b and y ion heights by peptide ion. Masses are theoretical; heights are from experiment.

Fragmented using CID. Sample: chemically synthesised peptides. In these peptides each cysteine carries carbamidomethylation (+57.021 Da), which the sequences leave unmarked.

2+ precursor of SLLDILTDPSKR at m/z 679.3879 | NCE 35
201.1234|7% b2
303.2139|1% y2
314.2074|5% b3
352.1903|1% y6++
390.2459|1% y3
408.7323|2% y7++
429.2344|23% b4
465.2744|13% y8++
487.2987|100% y4
522.7878|11% y9++
542.3184|18% b5
579.3299|40% y10++
592.3321|3% b11++
602.3256|18% y5
635.8719|2% y11++
655.4025|13% b6
703.3734|52% y6
756.4502|5% b7
816.4574|70% y7
871.4771|11% b8
929.5414|19% y8
968.5299|1% b9
1044.5684|18% y9
1055.5619|1% b10
1157.6525|6% y10
1183.6569|2% b11

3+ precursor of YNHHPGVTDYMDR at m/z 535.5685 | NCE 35
175.1190|7% y1
208.0899|1% b3++
211.0968|1% y3++
276.6193|4% b4++
278.1135|6% b2
290.1459|3% y2
292.6285|2% y4++
325.1457|2% b5++
350.1420|2% y5++
353.6564|10% b6++
400.6658|8% y6++
403.1906|29% b7++
415.1725|7% b3
421.1864|14% y3
450.2000|19% y7++
453.7145|14% b8++
478.7108|6% y8++
511.2279|31% b9++
527.2371|100% y9++
552.2314|36% b4
584.2497|34% y4
592.7596|8% b10++
595.7666|5% y10++
649.2841|2% b5
658.2798|6% b11++
664.2960|37% y11++
699.2767|22% y5
706.3056|5% b6
715.7933|23% b12++
721.3175|10% y12++
800.3243|36% y6
805.3740|8% b7
899.3928|6% y7
906.4217|1% b8
956.4142|5% y8
1021.4486|1% b9
1053.4669|8% y9
1184.5120|1% b10
1190.5259|1% y10

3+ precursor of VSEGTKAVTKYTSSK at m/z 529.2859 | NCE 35
187.1077|7% b2
234.1448|1% y2
293.1476|1% y5++
316.1503|1% b3
321.1768|2% y3
337.1794|1% b7++
357.1951|4% y6++
373.1718|3% b4
386.7136|1% b8++
407.7189|4% y7++
422.2245|7% y4
437.2375|1% b9++
457.2531|5% y8++
474.2195|1% b5
492.7717|4% y9++
501.2849|3% b10++
556.8192|6% y10++
582.8166|2% b11++
585.2878|28% y5
602.3144|1% b6
607.3430|5% y11++
633.3405|1% b12++
635.8537|51% y12++
673.3515|6% b7
676.8564|1% b13++
700.3750|88% y13++
713.3828|6% y6
720.3724|6% b14++
743.8910|100% y14++
772.4199|6% b8
814.4305|8% y7
873.4677|5% b9
913.4989|3% y8
984.5360|4% y9
1001.5626|1% b10
1112.6310|1% y10
1164.6259|1% b11
1265.6736|1% b12
1270.7002|1% y12

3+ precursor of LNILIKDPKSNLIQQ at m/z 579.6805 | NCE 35
228.1343|4% b2
275.1350|5% y2
341.2183|4% b3
348.2444|1% b6++
388.2191|1% y3
454.2842|5% b8++
454.3024|5% b4
464.2665|10% y8++
501.3031|1% y4
518.3317|2% b9++
521.7800|2% y9++
567.3865|5% b5
585.8275|1% y10++
615.3461|1% y5
618.8691|2% b11++
642.3695|5% y11++
675.4112|8% b12++
695.4814|1% b6
698.9116|13% y12++
702.3781|1% y6
731.9532|54% b13++
755.4536|12% y13++
795.9825|100% b14++
810.5084|4% b7
812.4750|13% y14++
830.4730|1% y7
907.5612|1% b8
927.5258|1% y8
1035.6561|1% b9
1042.5527|1% y9
1122.6881|1% b10
1236.7311|1% b11
1462.8992|1% b13

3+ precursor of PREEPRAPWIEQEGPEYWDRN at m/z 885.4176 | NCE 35
254.1611|3% b2
289.1619|6% y2
305.1532|1% b5++
383.2037|13% b3
418.7223|2% b7++
467.2487|2% b8++
490.2170|1% y7++
512.2463|42% b4
560.2883|3% b9++
583.2491|1% y9++
590.2681|3% y4
609.2991|2% b5
616.8304|4% b10++
647.2784|1% y10++
681.3517|18% b11++
745.3810|10% b12++
753.3315|14% y5
765.4002|3% b6
768.3417|1% y12++
809.9023|58% b13++
838.4130|11% b14++
861.3813|1% y13++
933.4901|1% b8
945.4263|1% y15++
951.4607|47% b16++
979.4268|8% y7
1032.9923|6% b17++
1036.4482|27% y8
1072.0032|100% y17++
1119.5695|2% b9
1126.0320|4% b18++
1136.5245|5% y18++
1165.4908|6% y9
1183.5454|97% b19++
1201.0458|10% y19++
1232.6534|2% b10
1261.5961|2% b20++
1293.5494|7% y10
1361.6960|1% b11
1422.5920|3% y11
1489.7546|1% b12
1535.6761|1% y12
1618.7972|1% b13
1675.8187|1% b14
1721.7554|1% y13
1818.8082|2% y14
1889.8453|1% y15
1901.9141|1% b16

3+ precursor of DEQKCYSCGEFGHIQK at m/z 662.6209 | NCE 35
245.0768|15% b2
251.1188|2% b4++
263.1608|5% y4++
275.1714|11% y2
291.6715|3% y5++
331.1341|1% b5++
365.2057|23% y6++
373.1354|14% b3
388.2554|17% y3
412.6658|2% b6++
429.7271|3% y7++
456.1818|9% b7++
458.2378|10% y8++
501.2303|6% b4
525.3143|21% y4
536.1971|6% b8++
538.2531|30% y9++
564.7079|11% b9++
581.7691|53% y10++
582.3358|99% y5
629.2292|20% b10++
729.4042|84% y6
731.2741|13% b12++
743.3161|69% y12++
799.8036|48% b13++
807.3636|89% y13++
824.3243|33% b6
856.3456|68% b14++
858.4468|28% y7
871.3929|48% y14++
911.3564|39% b7
915.4683|68% y8
920.3749|100% b15++
935.9142|2% y15++
1071.3870|8% b8
1075.4989|17% y9
1128.4084|5% b9
1162.5310|9% y10
1257.4510|12% b10
1325.5942|2% y11
1404.5195|1% b11
1461.5409|1% b12
1485.6250|1% y12
1711.6840|1% b14

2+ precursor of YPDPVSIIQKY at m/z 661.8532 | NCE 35
261.1234|9% b2
310.1761|29% y2
376.1503|51% b3
376.2211|51% y6++
438.2347|12% y3
473.2031|1% b4
474.2816|11% y8++
531.7951|10% y9++
551.3188|28% y4
571.3162|4% b10++
572.2715|27% b5
580.3215|78% y10++
664.4028|1% y5
751.4349|34% y6
772.3876|25% b7
850.5033|9% y7
885.4716|36% b8
947.5560|100% y8
1013.5302|61% b9
1062.5830|39% y9
1141.6252|12% b10
1159.6357|6% y10

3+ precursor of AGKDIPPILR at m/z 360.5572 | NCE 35
129.0659|1% b2
129.0840|1% b3++
175.1190|1% y1
201.1472|1% y3++
243.1396|1% b5++
249.6736|8% y4++
257.1608|1% b3
288.2030|12% y2
291.6659|100% b6++
298.2000|50% y5++
340.1923|21% b7++
372.1878|1% b4
396.7343|8% b8++
401.2871|16% y3
412.2554|1% y7++
453.2764|1% b9++
476.3029|1% y8++
485.2718|39% b5
498.3398|89% y4
504.8137|2% y9++
582.3246|5% b6
595.3926|2% y5
679.3774|1% b7
708.4767|1% y6
792.4614|1% b8
823.5036|1% y7

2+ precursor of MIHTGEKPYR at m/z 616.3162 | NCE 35
270.6336|2% b5++
338.1823|2% y2
382.1907|18% b3
399.2024|5% b7++
425.7245|8% y7++
435.2350|22% y3
483.2384|11% b4
494.2540|100% y8++
529.2604|3% b9++
540.2599|3% b5
550.7960|6% y9++
563.3300|51% y4
669.3025|15% b6
692.3726|7% y5
749.3940|35% y6
797.3975|6% b7
850.4418|42% y7
987.5007|15% y8
1057.5135|2% b9
1100.5847|1% y9

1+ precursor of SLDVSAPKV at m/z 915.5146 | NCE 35
316.1503|6% b3
343.2340|100% y3
414.2711|18% y4
415.2187|3% b4
501.3031|30% y5
502.2508|3% b5
573.2878|12% b6
600.3715|59% y6
670.3406|2% b7
715.3985|15% y7
798.4356|6% b8
828.4825|1% y8

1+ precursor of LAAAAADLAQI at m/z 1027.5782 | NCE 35
327.2027|1% b4
398.2398|2% b5
444.2816|1% y4
469.2769|4% b6
559.3086|1% y5
584.3038|14% b7
630.3457|2% y6
697.3879|46% b8
701.3828|2% y7
768.4250|61% b9
772.4199|5% y8
843.4570|5% y9
896.4836|100% b10
914.4942|22% y10

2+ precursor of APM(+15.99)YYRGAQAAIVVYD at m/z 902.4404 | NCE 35
297.1081|6% y2
316.1326|1% b3
396.1765|4% y3
479.1959|1% b4
495.2449|7% y4
527.7424|2% b9++
563.2609|5% b10++
598.7795|11% b11++
608.3290|4% y5
642.2592|2% b5
655.3215|49% b12++
663.3461|1% y12++
679.3661|1% y6
704.8557|100% b13++
750.4033|2% y7
754.3900|70% b14++
798.3604|4% b6
818.3954|1% y14++
835.9216|37% b15++
855.3818|2% b7
866.9218|2% y15++
878.4618|3% y8
926.4189|3% b8
949.4989|1% y9
1006.5204|1% y10
1054.4774|7% b9
1125.5146|7% b10
1162.6215|2% y11
1196.5518|12% b11
1309.6357|28% b12
1325.6848|1% y12
1408.7042|18% b13
1488.7482|1% y13
1507.7726|3% b14
1635.7836|1% y14